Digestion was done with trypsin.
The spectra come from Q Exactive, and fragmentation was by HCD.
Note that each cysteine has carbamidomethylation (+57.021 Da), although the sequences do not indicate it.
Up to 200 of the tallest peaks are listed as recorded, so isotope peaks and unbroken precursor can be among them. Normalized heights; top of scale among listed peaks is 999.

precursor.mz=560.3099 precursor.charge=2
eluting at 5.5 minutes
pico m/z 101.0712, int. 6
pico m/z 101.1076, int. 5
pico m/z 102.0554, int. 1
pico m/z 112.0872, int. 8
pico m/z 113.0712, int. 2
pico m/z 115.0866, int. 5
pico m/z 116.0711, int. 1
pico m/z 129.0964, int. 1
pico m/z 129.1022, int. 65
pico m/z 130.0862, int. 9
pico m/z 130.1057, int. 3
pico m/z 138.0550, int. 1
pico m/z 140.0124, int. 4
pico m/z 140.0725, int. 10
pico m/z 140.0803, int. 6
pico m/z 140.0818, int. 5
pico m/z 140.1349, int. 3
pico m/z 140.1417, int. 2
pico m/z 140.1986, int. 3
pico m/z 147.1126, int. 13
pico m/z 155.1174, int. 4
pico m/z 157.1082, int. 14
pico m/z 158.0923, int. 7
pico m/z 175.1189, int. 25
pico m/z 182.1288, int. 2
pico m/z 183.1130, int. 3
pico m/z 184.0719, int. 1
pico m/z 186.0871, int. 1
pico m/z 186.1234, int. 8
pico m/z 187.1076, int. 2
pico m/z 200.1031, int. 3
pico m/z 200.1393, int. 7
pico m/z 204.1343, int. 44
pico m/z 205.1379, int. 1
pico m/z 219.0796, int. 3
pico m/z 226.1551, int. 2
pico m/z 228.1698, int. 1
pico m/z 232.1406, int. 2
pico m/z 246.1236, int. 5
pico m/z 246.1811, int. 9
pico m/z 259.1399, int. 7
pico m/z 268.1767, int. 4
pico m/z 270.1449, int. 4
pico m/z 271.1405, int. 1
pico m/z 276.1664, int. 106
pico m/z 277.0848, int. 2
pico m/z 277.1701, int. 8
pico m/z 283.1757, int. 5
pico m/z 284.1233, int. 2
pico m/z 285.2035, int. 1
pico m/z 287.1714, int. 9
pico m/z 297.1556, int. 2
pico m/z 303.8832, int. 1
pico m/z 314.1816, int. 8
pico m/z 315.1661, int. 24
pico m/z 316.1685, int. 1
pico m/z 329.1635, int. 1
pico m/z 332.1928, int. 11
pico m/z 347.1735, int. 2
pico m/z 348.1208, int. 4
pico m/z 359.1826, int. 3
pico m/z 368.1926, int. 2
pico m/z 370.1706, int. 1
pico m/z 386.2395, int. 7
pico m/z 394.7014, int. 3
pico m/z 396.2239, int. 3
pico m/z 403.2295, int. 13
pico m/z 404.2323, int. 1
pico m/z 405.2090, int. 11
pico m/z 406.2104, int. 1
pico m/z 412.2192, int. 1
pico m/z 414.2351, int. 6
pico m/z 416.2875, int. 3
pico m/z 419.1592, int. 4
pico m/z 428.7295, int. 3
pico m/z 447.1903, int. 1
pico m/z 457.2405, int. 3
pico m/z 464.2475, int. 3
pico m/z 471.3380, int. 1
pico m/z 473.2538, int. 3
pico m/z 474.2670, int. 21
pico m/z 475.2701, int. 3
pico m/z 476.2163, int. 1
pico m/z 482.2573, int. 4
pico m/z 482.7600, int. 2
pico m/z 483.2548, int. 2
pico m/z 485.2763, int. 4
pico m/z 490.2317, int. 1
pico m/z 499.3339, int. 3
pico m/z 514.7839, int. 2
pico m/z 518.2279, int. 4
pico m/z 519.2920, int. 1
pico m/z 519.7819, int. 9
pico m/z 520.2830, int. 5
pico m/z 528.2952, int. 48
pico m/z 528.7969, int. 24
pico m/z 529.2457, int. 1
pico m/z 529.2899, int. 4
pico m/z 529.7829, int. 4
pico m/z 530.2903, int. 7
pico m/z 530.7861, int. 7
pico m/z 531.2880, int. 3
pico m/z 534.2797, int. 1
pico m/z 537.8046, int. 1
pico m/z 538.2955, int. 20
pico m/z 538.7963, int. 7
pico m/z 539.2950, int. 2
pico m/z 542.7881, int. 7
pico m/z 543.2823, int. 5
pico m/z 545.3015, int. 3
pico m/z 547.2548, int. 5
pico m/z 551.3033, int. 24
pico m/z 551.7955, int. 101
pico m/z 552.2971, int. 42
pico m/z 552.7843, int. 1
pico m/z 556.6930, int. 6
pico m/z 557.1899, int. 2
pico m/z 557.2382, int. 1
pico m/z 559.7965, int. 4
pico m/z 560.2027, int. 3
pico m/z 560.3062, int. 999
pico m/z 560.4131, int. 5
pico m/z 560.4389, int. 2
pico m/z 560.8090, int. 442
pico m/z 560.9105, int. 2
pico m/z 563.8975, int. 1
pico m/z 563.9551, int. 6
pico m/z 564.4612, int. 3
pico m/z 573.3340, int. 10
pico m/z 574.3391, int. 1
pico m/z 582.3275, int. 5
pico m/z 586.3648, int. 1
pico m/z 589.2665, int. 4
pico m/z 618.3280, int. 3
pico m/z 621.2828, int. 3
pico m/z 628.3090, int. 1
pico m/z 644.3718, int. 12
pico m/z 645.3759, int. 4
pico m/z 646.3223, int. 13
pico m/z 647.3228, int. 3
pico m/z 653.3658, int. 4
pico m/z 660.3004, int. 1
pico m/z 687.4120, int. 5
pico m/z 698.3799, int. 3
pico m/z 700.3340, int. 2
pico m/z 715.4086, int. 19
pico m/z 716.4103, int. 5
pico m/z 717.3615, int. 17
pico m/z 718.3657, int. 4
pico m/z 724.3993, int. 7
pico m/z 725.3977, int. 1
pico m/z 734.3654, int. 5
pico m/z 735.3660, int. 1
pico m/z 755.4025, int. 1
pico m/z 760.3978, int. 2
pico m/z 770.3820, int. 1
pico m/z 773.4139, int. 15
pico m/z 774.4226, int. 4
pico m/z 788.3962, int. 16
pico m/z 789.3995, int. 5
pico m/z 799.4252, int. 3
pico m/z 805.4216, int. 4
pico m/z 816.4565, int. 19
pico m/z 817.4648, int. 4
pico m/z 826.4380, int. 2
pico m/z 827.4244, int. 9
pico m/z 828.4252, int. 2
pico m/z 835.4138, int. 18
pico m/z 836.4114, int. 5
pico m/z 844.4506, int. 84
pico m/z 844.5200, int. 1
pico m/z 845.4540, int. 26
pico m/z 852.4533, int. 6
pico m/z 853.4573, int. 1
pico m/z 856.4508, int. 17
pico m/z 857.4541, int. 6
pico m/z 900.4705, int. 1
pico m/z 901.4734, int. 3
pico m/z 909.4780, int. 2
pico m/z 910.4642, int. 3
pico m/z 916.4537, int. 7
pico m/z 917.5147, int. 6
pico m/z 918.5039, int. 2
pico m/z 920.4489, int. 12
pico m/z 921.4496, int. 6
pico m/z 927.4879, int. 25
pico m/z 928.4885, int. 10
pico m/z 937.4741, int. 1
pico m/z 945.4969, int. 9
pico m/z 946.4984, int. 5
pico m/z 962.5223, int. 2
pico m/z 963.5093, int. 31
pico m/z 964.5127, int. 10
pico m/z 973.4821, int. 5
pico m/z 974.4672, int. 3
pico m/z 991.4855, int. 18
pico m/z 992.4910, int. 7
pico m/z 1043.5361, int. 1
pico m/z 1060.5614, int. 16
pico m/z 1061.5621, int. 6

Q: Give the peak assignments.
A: [(101.1076, "immonium K"), (102.0554, "immonium E"), (112.0872, "immonium R-NH3"), (157.1082, "y1-H2O"), (158.0923, "y1-NH3"), (175.1189, "y1"), (259.1399, "y2-NH3"), (268.1767, "b2-NH3"), (276.1664, "y2"), (277.1701, "y2 isotope"), (285.2035, "b2"), (405.2090, "y3"), (406.2104, "y3 isotope"), (464.2475, "b8-H2O^2"), (471.3380, "a4"), (473.2538, "b8^2"), (482.2573, "y8^2"), (482.7600, "y8^2 isotope"), (499.3339, "b4"), (551.3033, "precursor-H2O^2"), (551.7955, "precursor-NH3^2"), (552.2971, "precursor-NH3^2 isotope"), (560.3062, "precursor^2"), (560.8090, "precursor^2 isotope"), (586.3648, "b5"), (621.2828, "y5"), (687.4120, "a6"), (698.3799, "b6-NH3"), (715.4086, "b6"), (716.4103, "b6 isotope"), (734.3654, "y6"), (735.3660, "y6 isotope"), (816.4565, "a7"), (817.4648, "a7 isotope"), (826.4380, "b7-H2O"), (827.4244, "b7-NH3"), (828.4252, "b7-NH3 isotope"), (835.4138, "y7"), (836.4114, "y7 isotope"), (844.4506, "b7"), (845.4540, "b7 isotope"), (927.4879, "b8-H2O"), (928.4885, "b8-H2O isotope"), (945.4969, "b8"), (946.4984, "b8 isotope"), (963.5093, "y8"), (964.5127, "y8 isotope")]

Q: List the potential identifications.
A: RKTLSEETR
Reliability: high, 99%
Other possibilities: n/a
Likely interfering peptide: KAM(+15.99)EAVAAQGK/2 at m/z 560.30, with y1 147.1126, b2 200.1393, y2 204.1343, y3 332.1928, b3 347.1735, y4 403.2295, y5 474.2670, b4 476.2163, b5 547.2548, y6 573.3340, y7 644.3718, b6 646.3223, b7 717.3615, y8 773.4139, b8 788.3962, b9 916.4537, y9 920.4489, b10 973.4821, y10 991.4855